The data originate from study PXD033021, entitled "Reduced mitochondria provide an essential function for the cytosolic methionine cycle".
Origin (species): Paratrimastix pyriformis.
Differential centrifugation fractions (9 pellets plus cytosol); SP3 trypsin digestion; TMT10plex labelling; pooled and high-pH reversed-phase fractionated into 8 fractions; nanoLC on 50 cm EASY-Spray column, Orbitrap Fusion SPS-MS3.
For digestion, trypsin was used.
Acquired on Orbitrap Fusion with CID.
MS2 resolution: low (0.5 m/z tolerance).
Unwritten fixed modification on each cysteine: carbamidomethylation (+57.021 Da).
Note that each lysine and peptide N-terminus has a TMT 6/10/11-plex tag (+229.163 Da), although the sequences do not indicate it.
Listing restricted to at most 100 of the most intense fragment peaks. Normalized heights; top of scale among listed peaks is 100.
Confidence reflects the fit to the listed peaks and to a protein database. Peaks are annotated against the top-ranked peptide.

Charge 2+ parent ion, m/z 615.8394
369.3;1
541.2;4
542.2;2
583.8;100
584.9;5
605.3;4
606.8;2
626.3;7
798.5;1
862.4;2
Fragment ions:
369.3: y3
605.3: b3
626.3: y6
862.4: b6
Suggested sequence: M(ox)LDSVAPPR
Conf.: very likely
PTMs: oxidation on M1
Mass error: +0.1 ppm
Share of listed intensity explained: 11%
Cleavages seen: 2 of 8
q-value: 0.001
From protein: Nucleolar protein 58 (PAPYR_4660, A0ABQ8URK7)
Position in protein: 391-399